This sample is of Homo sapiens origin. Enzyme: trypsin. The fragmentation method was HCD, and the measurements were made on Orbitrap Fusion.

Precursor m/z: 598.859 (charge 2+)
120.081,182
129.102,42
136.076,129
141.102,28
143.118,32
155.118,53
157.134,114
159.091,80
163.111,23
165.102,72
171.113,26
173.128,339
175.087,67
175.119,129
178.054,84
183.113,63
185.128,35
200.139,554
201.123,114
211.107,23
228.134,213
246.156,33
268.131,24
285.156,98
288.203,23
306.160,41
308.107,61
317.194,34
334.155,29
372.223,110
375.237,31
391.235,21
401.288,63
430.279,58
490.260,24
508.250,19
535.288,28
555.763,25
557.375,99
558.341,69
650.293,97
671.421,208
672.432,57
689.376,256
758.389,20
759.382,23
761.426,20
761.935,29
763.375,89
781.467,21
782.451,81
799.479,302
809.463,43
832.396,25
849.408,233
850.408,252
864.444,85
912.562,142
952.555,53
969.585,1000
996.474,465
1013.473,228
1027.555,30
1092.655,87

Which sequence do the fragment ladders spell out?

For precursor m/z 598.859 and charge 2+: neutral mass 1195.703 Da.

y ions, from the C-terminus, starting at water plus a proton (19.018):
y1 175.119: +156.101 = R
y2 288.203: +113.084 = L/I
y3 401.288: +113.085 = L/I
y(n) 557.375: +156.087 = a gap (could be R, or G + V, in either order)
y(n) 671.421: +114.046 = N
y(n) 799.479: +128.058 = Q
y(n) 912.562: +113.083 = L/I
y(n) 969.585: +57.023 = G
Last y -> MH+ (whole peptide): 227.13 = a gap (could be A + R, or L/I + N, or Q + V, in either order)

The b series is read from the N-terminus and starts from a proton (1.007):
b2 228.134: +227.127 = a gap (could be A + R, or L/I + N, or Q + V, in either order)
b3 285.156: +57.022 = G

What the steps support is (227.127 Da)GLQN(156.087 Da)LLR; they leave the rest open. Each L may be isoleucine.

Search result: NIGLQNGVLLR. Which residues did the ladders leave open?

227.127 Da is NI, whose residues add up to 227.127.
156.087 Da is GV, whose residues add up to 156.090.
Whole peptide: calculated 1195.704 Da, measured 1195.703.

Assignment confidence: 0.99
Peak annotations: internal IG-CO at 143.12, internal IG at 171.11, y1 at 175.12, a2 at 200.14, b2-NH3 at 211.11, b2 at 228.13, b3-NH3 at 268.13, b3 at 285.16, y2 at 288.20, y3 at 401.29, y5 at 557.38, y6 at 671.42, y7-NH3 at 782.45, y7 at 799.48, y8 at 912.56, y9-NH3 at 952.56, y9 at 969.59